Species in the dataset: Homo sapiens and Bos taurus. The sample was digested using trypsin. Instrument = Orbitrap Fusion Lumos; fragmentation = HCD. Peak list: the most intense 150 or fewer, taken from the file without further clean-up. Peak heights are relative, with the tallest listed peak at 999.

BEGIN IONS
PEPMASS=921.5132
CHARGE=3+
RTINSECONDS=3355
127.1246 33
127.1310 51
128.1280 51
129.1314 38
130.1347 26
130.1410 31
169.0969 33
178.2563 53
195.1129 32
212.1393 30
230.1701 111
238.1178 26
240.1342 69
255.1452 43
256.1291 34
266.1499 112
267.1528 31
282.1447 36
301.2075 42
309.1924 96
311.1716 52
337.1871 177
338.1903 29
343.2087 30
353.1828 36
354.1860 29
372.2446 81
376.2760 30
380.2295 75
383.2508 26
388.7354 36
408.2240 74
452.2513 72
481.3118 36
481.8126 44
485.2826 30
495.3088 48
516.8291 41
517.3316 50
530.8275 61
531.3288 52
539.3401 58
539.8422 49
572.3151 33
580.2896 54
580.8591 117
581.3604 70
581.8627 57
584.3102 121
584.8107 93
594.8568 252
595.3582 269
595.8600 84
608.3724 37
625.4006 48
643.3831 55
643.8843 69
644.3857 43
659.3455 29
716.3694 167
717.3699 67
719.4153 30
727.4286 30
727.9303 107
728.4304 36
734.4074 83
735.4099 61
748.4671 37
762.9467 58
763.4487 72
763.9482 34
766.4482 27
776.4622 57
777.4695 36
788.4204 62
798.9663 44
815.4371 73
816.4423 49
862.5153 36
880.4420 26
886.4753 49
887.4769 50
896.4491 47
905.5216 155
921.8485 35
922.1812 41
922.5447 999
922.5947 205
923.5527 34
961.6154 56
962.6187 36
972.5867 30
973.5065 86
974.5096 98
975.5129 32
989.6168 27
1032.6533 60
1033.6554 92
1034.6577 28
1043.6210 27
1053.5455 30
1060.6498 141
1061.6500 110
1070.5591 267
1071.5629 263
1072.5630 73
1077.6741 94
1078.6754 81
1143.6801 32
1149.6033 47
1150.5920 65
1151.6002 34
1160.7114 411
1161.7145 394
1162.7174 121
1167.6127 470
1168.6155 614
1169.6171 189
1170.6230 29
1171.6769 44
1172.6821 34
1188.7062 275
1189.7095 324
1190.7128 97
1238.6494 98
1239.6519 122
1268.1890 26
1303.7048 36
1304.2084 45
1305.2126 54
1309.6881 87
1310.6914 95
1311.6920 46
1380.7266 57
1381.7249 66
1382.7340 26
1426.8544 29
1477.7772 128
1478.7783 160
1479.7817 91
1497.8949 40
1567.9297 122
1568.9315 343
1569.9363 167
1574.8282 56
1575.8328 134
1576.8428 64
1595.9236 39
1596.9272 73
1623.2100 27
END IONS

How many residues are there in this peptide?
A total of 28 residues.

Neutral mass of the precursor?
Evaluating 3 × (m/z − 1.00728) gives 2761.518 Da.

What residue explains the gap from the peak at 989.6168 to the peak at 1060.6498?
The spacing of 71.0330 matches alanine (A), whose residue mass is 71.0371.

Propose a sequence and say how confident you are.
[+229.1629]-AAPRPAPVAQPPAAAPPSAVGSSAAAPR
Confidence: almost certain
Also possible: nothing close

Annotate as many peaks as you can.
ion	m/z
reporter ion	127.12
reporter ion	127.13
reporter ion	128.13
reporter ion	129.13
reporter ion	130.13
reporter ion	130.14
cleaved tag	230.17
int. PSA-H2O	238.12
int. PAA	240.13
y2-NH3	255.15
int. PSA	256.13
int. PAP	266.15
int. PAP isotope	267.15
int. PPS	282.14
b1	301.21
int. PAAA	311.17
int. PPAA	337.19
int. PPAA isotope	338.19
y3	343.21
int. APPS	353.18
b2	372.24
b6-NH3++	388.74
y9++	408.22
int. PPSAV	452.25
y5	485.28
b8++	495.31
b9++	530.83
b9++ isotope	531.33
y6	572.32
y13++	584.31
y13++ isotope	584.81
b10++	594.86
b10++ isotope	595.36
b10++ 2nd isotope	595.86
b4-NH3	608.37
b4	625.40
b11++	643.38
b11++ isotope	643.88
b11++ 2nd isotope	644.39
y7	659.35
y8	716.37
y8 isotope	717.37
b13++	727.43
b14++	762.95
b14++ isotope	763.45
b14++ 2nd isotope	763.95
b6-NH3	776.46
b6-NH3 isotope	777.47
y9	815.44
y9 isotope	816.44
y10	886.48
y10 isotope	887.48
a8	961.62
a8 isotope	962.62
b8-NH3	972.59
y11	973.51
y11 isotope	974.51
y11 2nd isotope	975.51
b8	989.62
a9	1032.65
b9-NH3	1043.62
b9	1060.65
b9 isotope	1061.65
y12	1070.56
y12 isotope	1071.56
y12 2nd isotope	1072.56
y13-H2O	1149.60
y13-NH3	1150.59
y13-NH3 isotope	1151.60
a10	1160.71
a10 isotope	1161.71
a10 2nd isotope	1162.72
y13	1167.61
y13 isotope	1168.62
y13 2nd isotope	1169.62
y13 3rd isotope	1170.62
b10-NH3	1171.68
b10-NH3 isotope	1172.68
b10	1188.71
b10 isotope	1189.71
b10 2nd isotope	1190.71
y14	1238.65
y14 isotope	1239.65
y15	1309.69
y15 isotope	1310.69
y15 2nd isotope	1311.69
y16	1380.73
y16 isotope	1381.72
y16 2nd isotope	1382.73
y17	1477.78
y17 isotope	1478.78
y17 2nd isotope	1479.78
a15	1567.93
y18	1574.83
b15	1595.92
b15 isotope	1596.93

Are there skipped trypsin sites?
The peptide contains none.

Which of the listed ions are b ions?
b1, b2, b4, b8, b9, b10, b11, b13, b14 and b15.

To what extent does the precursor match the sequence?
With a calculated m/z of 921.5136, the error comes to -0.5 ppm.